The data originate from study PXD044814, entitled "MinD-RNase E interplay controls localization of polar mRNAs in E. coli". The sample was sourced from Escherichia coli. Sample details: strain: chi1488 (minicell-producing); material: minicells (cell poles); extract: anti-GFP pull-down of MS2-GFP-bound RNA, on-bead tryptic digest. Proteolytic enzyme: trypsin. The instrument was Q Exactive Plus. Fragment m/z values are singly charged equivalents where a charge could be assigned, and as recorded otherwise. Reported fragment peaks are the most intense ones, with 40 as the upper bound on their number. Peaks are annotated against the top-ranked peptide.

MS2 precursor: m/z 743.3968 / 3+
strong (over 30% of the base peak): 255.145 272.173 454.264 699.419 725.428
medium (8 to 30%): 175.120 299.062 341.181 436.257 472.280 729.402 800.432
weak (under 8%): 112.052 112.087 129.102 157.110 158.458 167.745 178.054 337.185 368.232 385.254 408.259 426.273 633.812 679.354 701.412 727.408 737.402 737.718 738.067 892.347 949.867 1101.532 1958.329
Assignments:
175.120 y1+ +R
729.402 y7+
800.432 y8+ +A
1101.532 y11+ +DDA
679.354 b13++
157.110 y1-H2O+
737.402 precursor-H2O+++
737.718 precursor-NH3+++
112.087 R-NH3 immonium
Best candidate: LSSGLRINSAKDDAAGQAIANR (60%)
Neutral mass: 2227.169 Da